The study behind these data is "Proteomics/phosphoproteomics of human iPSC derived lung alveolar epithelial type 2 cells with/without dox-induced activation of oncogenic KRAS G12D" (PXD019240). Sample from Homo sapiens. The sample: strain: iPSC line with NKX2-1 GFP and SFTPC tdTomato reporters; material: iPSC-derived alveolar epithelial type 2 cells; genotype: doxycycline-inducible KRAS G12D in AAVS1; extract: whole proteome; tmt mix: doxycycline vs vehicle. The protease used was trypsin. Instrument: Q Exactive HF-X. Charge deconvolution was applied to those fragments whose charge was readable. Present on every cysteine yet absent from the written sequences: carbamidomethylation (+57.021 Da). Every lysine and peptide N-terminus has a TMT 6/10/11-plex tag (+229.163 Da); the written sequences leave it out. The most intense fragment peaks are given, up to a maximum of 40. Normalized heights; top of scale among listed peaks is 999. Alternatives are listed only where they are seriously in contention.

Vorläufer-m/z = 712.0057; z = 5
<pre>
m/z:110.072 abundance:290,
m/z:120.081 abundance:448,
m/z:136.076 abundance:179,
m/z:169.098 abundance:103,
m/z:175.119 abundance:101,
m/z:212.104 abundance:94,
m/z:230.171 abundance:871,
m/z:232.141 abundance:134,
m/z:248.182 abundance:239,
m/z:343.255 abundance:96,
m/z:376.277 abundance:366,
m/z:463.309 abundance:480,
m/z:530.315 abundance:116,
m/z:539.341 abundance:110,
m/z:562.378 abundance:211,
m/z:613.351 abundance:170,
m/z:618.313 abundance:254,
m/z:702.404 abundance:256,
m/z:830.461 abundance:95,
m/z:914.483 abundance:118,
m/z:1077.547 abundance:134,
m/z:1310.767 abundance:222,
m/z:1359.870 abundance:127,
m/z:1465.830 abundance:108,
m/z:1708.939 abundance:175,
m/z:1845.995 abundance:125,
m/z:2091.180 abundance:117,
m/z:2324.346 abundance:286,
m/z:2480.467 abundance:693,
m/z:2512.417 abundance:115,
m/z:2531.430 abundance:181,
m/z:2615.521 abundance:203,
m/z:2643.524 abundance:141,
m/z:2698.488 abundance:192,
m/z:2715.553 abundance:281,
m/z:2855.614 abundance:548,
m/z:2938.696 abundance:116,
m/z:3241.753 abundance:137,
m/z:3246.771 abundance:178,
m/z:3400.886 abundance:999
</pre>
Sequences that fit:
#1 LCDLFMVKPSKKDYPDYYK, 0.90
Modified residues: only the fixed ones | Formula: C152[13C]20H268N29[15N]5O41S2 | Calculated mass: 3554.9895 Da | Precursor error: +0.7 ppm | Intensity explained: 32% | Precursor neutral mass: 3554.992 Da | Order not fixed by the main ion series: C2-D3, L4-K8, P9-D13, P15-D16
What each peak is:
immonium F: 120.081
immonium Y: 136.076
intact tag: 230.171
b1: 343.255
y1: 376.277
y2: 539.341
b3: 618.313
y3: 702.404
y5: 914.483
y6: 1077.547
b8: 1465.830
y11: 2091.180
y16: 2938.696